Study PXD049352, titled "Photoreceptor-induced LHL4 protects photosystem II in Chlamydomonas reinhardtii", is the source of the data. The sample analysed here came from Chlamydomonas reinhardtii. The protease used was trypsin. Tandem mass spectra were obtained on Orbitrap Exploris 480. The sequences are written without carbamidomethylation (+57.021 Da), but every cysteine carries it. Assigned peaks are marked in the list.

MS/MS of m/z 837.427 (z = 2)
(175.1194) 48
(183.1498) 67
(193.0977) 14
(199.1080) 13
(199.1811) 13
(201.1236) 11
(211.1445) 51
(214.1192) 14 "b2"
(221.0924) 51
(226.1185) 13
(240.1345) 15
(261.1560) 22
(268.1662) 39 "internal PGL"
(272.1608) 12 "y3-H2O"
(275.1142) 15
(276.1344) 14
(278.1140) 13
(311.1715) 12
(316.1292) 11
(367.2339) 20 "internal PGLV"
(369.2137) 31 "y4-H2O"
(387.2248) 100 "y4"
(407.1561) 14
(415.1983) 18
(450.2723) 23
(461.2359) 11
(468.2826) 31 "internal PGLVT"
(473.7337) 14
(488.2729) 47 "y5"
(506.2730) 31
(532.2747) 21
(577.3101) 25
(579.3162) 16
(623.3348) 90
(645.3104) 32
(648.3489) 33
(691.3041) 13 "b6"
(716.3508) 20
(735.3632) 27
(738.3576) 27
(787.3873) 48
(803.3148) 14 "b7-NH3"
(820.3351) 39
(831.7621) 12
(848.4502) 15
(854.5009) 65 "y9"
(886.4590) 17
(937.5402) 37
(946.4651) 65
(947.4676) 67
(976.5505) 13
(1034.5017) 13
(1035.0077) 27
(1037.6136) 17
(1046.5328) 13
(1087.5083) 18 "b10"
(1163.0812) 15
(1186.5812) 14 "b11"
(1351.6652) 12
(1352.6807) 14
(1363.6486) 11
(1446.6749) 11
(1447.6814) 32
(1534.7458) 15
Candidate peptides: {"VNSDFQEPGLVTPLGT": "90%"}
Modifications: none
Monoisotopic mass: 1672.8308 Da
Matched intensity: 25%
Protein match: Photosystem II reaction center protein H (psbH, P22666)
Protein's organism: Chlamydomonas reinhardtii
Order not shown by the fragments: V1-N2, S3-Q6, P8-L10, P13-T16